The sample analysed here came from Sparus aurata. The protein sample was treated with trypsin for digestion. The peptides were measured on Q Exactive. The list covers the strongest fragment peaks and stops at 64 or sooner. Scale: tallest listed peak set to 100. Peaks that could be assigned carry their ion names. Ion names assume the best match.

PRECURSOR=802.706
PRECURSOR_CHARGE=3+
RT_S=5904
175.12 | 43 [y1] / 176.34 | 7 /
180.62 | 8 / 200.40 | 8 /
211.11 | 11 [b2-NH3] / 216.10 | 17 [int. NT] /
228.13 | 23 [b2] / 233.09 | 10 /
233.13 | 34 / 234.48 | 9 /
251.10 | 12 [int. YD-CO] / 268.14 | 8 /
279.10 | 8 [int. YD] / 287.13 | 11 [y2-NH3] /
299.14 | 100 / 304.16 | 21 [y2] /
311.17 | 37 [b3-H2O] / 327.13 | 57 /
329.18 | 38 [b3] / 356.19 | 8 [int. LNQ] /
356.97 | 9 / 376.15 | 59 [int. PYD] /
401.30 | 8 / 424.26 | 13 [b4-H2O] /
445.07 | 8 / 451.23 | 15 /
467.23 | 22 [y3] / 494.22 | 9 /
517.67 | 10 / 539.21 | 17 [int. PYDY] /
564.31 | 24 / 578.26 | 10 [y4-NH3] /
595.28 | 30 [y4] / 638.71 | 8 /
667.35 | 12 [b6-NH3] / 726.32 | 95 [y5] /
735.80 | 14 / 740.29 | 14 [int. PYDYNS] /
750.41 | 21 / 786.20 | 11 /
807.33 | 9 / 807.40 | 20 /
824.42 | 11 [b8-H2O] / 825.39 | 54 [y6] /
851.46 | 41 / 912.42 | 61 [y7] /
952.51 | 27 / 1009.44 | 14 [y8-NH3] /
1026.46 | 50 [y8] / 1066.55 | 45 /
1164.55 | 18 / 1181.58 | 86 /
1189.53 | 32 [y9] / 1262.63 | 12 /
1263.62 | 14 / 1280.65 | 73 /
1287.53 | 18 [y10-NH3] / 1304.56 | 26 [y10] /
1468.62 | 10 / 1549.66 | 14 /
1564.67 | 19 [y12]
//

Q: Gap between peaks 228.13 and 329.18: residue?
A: The residue mass of threonine (T) is 101.05, which matches the gap of 101.05.

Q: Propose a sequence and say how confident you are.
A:
1. INTLNQGTPYDYNSVMQYER (0.99)

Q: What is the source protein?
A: Metalloendopeptidase (LOC115580127, A0A671UHR6), residues 208 to 227.

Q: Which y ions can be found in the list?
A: y1, y2, y3, y4, y5, y6, y7, y8, y9, y10 and y12.

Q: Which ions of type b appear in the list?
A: b2 and b3.

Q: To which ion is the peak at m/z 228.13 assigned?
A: The peak at m/z 228.13 is b2: the first 2 residues (IN), charge 1+.